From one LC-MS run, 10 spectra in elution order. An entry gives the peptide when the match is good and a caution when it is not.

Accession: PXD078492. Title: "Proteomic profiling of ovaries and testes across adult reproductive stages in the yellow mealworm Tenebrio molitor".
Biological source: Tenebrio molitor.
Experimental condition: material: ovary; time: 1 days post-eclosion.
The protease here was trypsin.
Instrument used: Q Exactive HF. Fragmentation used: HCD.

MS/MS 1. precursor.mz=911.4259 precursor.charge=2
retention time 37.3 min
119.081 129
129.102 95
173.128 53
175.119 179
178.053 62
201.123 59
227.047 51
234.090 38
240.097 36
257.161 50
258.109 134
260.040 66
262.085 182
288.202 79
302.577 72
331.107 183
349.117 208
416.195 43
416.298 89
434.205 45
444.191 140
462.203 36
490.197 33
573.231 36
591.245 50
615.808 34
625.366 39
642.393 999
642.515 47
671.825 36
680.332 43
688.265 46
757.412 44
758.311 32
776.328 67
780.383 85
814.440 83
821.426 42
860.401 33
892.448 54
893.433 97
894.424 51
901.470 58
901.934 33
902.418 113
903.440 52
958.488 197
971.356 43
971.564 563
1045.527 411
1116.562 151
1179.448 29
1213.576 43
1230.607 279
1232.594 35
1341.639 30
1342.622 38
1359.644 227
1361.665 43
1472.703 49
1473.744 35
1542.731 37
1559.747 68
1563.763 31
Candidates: {"TC[Carbamidomethyl]SIENASGSGDPEKIR as its M+1 isotope": "99%"}
Elemental formula: C72H121N23O30S
Protein's organism: Tenebrio molitor
Fragment ions: 175.12: y1, 288.20: y2, 416.30: y3, 642.39: y5, 757.41: y6, 814.44: y7, 901.47: y8, 958.49: y9, 1045.53: y10, 1116.56: y11, 1230.61: y12, 615.81: y12^2, 1359.64: y13, 680.33: y13^2, 1559.75: y15, 780.38: y15^2, 860.40: y16^2, 262.09: b2, 349.12: b3, 462.20: b4, 591.25: b5, 776.33: b7, 1179.45: b12, 625.37: y5-NH3, 1213.58: y12-NH3, 1341.64: y13-H2O, 1342.62: y13-NH3, 671.83: y13-NH3^2, 1542.73: y15-NH3, 331.11: b3-H2O, 444.19: b4-H2O, 573.23: b5-H2O, 688.27: b6-NH3, 758.31: b7-H2O, 234.09: a2, 434.21: a4, 901.93: parent-H2O^2, 902.42: parent-NH3^2, 173.13: SI-CO internal, 201.12: SI internal, 490.20: C[Carbamidomethyl]SIE internal

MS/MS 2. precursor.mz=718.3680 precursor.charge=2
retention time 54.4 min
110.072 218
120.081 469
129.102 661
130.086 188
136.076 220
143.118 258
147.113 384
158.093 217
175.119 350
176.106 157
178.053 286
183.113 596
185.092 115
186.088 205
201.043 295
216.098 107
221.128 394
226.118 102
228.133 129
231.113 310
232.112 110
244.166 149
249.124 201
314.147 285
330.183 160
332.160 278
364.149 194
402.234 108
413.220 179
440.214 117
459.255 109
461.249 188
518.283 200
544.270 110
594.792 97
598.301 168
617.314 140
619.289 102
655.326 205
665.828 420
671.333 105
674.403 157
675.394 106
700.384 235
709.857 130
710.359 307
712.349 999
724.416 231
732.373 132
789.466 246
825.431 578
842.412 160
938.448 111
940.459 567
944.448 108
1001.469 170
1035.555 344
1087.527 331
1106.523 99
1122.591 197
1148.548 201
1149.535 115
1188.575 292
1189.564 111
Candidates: {"NAQSPVDH[Carbamidomethyl]LLER": "25%", "NAQSPVDHLLE[Carbamidomethyl]R": "15%"}
Fragment ions under the best match: 175.12: y1, 724.42: y5, 1035.56: y8, 518.28: y8^2, 1122.59: y9, 186.09: b2, 314.15: b3, 617.31: y10-NH3^2, 158.09: a2, 709.86: parent-NH3^2, 110.07: imm(H)

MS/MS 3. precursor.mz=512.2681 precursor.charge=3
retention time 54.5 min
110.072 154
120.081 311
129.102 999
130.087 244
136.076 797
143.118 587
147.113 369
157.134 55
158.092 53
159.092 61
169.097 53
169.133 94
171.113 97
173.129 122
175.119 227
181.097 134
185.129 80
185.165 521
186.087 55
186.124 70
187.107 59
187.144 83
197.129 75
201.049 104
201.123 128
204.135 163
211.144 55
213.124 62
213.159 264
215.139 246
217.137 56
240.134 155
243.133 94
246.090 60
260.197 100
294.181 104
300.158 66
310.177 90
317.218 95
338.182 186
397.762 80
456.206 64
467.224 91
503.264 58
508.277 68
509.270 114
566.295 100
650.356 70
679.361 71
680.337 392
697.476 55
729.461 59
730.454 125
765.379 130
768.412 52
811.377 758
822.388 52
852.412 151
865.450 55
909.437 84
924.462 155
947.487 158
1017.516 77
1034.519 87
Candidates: {"LEEKSPDQVDVFK as its M+1 isotope": "99%"}
Elemental formula: C68H108N16O24
Protein's organism: Tenebrio molitor
Fragment ions: 147.11: y1, 294.18: y2, 197.13: y3^2, 508.28: y4, 947.49: y8, 1034.52: y9, 243.13: b2, 129.10: y1-H2O, 130.09: y1-NH3, 909.44: b8-H2O, 215.14: a2, 120.08: imm(F)

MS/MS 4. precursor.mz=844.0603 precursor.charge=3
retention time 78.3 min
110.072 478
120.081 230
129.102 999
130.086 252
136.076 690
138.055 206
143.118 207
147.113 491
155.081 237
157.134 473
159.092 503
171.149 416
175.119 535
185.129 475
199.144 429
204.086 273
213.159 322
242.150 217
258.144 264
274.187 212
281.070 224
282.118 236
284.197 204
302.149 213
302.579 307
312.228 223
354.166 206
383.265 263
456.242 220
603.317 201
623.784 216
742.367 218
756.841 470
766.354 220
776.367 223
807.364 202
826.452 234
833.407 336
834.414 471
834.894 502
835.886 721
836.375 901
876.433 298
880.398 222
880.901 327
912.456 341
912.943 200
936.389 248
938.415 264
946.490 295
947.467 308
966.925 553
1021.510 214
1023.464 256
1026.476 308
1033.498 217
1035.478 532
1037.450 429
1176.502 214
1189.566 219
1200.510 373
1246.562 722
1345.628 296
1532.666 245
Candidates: {"IADENNNGGLWVGYEDKDTAGYK as its M+1 isotope": "85%"}
Elemental formula: C110H161N29O40
Protein's organism: Tenebrio molitor
Fragment ions: 147.11: y1, 1026.48: y9, 1246.56: y11, 623.78: y11^2, 1345.63: y12, 766.35: y13^2, 185.13: b2, 129.10: y1-H2O, 130.09: y1-NH3, 880.40: y8-NH3, 157.13: a2, 136.08: imm(Y), 159.09: imm(W)

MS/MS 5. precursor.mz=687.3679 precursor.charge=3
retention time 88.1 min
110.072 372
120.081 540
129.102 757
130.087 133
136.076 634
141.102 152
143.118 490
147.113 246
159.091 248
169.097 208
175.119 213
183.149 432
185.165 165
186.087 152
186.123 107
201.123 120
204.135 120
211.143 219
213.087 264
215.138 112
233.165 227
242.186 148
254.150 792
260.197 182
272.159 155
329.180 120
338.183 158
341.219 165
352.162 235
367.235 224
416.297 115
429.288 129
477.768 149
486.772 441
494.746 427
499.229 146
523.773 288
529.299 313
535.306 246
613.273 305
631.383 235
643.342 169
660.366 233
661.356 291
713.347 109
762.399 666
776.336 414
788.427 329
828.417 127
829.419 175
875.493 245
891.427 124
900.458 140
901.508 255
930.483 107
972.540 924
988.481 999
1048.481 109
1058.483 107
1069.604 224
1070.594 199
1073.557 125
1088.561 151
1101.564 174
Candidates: {"HLSHISISNGLAWNPDLGK as its M+1 isotope": "90%"}
Elemental formula: C92H143N27O27
Protein's organism: Tenebrio molitor
Fragment ions: 147.11: y1, 204.14: y2, 529.30: y5, 643.34: y6, 829.42: y7, 900.46: y8, 338.18: b3, 523.77: b10^2, 129.10: y1-H2O, 130.09: y1-NH3, 186.12: y2-H2O, 329.18: b6-H2O^2, 110.07: imm(H), 159.09: imm(W)

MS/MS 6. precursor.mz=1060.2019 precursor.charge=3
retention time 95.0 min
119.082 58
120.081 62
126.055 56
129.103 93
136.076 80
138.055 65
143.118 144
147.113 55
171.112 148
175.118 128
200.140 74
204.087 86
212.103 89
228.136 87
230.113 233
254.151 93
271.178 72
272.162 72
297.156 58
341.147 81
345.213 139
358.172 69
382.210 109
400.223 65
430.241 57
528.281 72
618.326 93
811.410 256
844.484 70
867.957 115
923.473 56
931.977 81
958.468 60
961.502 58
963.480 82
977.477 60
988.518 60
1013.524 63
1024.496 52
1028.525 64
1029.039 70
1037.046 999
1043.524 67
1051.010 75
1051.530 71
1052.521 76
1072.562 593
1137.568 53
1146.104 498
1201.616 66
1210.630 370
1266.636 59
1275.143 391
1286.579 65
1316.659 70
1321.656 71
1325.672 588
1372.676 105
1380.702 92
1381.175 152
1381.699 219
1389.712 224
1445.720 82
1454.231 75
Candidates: {"GLTQQTEEFAPLQIGSRPQQQIQSSSYR as its M+1 isotope": "99%"}
Elemental formula: C136H217N41O47
Protein's organism: Tenebrio molitor
Fragment ions: 175.12: y1, 1321.66: y11, 811.41: y14^2, 867.96: y15^2, 931.98: y16^2, 988.52: y17^2, 1037.05: y18^2, 1072.56: y19^2, 1146.10: y20^2, 1210.63: y21^2, 1275.14: y22^2, 1325.67: y23^2, 1389.71: y24^2, 171.11: b2, 272.16: b3, 400.22: b4, 528.28: b5, 923.47: y16-NH3^2, 1028.53: y18-NH3^2, 1137.57: y20-NH3^2, 1201.62: y21-H2O^2, 1266.64: y22-NH3^2, 1316.66: y23-H2O^2, 1380.70: y24-H2O^2, 1381.18: y24-NH3^2, 254.15: b3-H2O, 382.21: b4-H2O, 143.12: a2, 212.10: TQ-H2O internal, 230.11: TQ internal, 358.17: TQQ internal, 120.08: imm(F), 136.08: imm(Y)

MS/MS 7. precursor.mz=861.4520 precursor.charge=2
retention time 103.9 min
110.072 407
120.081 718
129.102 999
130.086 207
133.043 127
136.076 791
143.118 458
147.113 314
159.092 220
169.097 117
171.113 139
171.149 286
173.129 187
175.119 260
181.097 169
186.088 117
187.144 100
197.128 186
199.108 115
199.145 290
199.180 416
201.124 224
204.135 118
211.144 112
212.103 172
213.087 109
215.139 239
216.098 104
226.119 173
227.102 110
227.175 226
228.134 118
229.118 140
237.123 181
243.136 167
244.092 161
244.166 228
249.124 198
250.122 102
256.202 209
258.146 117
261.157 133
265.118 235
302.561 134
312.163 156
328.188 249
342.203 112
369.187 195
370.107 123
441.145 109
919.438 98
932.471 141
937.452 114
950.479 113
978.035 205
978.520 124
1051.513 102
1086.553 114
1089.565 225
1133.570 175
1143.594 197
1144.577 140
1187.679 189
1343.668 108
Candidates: {"TYITVGGPDLLC[Carbamidomethyl]VGAGK as its M+1 isotope": "55%"}
Fragment ions: 147.11: y1, 204.14: y2, 932.47: y9, 1086.55: y11, 1143.59: y12, 265.12: b2, 129.10: y1-H2O, 130.09: y1-NH3, 258.15: y3-NH3, 237.12: a2, 133.04: imm(C(cam)), 136.08: imm(Y)

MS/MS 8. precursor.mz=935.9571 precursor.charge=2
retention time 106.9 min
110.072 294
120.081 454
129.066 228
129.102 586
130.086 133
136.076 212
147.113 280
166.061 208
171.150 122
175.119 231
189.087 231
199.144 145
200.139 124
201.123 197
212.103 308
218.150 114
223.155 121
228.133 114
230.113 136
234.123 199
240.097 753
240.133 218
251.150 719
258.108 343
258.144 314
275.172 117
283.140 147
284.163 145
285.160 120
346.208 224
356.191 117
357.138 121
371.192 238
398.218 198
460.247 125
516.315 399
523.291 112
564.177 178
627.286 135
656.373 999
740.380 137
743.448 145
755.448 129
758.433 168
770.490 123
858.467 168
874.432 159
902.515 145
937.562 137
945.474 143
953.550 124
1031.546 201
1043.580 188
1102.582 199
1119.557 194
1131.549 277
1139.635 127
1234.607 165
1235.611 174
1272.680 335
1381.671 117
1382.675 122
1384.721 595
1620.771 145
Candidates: {"TSIDAFDNFDNIGLAQK as its M+2 isotope": "99%"}
Elemental formula: C82H125N21O29
Protein's organism: Tenebrio molitor
Fragment ions: 147.11: y1, 275.17: y2, 346.21: y3, 516.32: y5, 743.45: y7, 858.47: y8, 1234.61: y11, 1381.67: y12, 189.09: b2, 129.10: y1-H2O, 130.09: y1-NH3, 258.14: y2-NH3, 284.16: b3-H2O, 120.08: imm(F), 1235.61: y11 iso1, 1382.68: y12 iso1

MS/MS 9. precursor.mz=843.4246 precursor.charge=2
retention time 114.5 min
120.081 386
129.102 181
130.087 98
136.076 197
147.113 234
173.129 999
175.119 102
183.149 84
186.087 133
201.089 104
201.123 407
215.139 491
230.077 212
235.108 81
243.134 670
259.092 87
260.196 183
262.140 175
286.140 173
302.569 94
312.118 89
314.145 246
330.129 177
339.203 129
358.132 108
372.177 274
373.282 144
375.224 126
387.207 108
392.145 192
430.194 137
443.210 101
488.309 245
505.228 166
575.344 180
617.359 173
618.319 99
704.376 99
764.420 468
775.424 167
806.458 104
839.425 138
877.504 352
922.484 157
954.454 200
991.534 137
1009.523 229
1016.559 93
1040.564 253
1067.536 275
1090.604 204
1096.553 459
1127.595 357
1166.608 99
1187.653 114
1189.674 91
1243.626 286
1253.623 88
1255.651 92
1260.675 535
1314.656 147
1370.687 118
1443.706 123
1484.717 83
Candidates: {"SLNDQSYIFEDILK as its M+1 isotope": "99%"}
Elemental formula: C76H117N17O26
Protein's organism: Tenebrio molitor
Fragment ions: 147.11: y1, 260.20: y2, 373.28: y3, 488.31: y4, 617.36: y5, 764.42: y6, 877.50: y7, 1040.56: y8, 1127.60: y9, 1255.65: y10, 1370.69: y11, 1484.72: y12, 201.12: b2, 430.19: b4, 129.10: y1-H2O, 130.09: y1-NH3, 173.13: a2, 392.15: FED internal, 505.23: IFED internal, 120.08: imm(F), 136.08: imm(Y)

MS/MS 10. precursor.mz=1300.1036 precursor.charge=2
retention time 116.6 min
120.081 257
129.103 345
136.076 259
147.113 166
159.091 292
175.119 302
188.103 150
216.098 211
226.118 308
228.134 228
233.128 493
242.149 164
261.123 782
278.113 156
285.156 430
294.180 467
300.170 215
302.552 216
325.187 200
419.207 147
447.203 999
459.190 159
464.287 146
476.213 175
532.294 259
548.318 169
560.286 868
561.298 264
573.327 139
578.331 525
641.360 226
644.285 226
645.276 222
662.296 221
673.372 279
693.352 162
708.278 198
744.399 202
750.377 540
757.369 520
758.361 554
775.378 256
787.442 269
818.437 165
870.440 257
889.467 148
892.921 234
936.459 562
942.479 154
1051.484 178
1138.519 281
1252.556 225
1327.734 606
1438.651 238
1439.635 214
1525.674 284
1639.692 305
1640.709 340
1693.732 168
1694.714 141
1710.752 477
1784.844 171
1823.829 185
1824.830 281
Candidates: {"NTPYWLIANSWNSDWGDNGIFK as its M+1 isotope": "99%"}
Elemental formula: C121H164N30O35
Protein's organism: Tenebrio molitor
Fragment ions: 147.11: y1, 294.18: y2, 464.29: y4, 578.33: y5, 693.35: y6, 750.38: y7, 936.46: y8, 1051.48: y9, 1138.52: y10, 1252.56: y11, 1438.65: y12, 1525.67: y13, 1710.75: y15, 1823.83: y16, 216.10: b2, 476.21: b4, 662.30: b5, 775.38: b6, 129.10: y1-H2O, 561.30: y5-NH3, 1693.73: y15-NH3, 459.19: b4-NH3, 644.29: b5-H2O, 757.37: b6-H2O, 942.48: b8-NH3, 188.10: a2, 285.16: a3, 233.13: PY-CO internal, 261.12: PY internal, 300.17: WL internal, 447.20: PYW internal, 560.29: PYWL internal, 673.37: PYWLI internal, 120.08: imm(F), 136.08: imm(Y), 159.09: imm(W), 1824.83: y16 iso1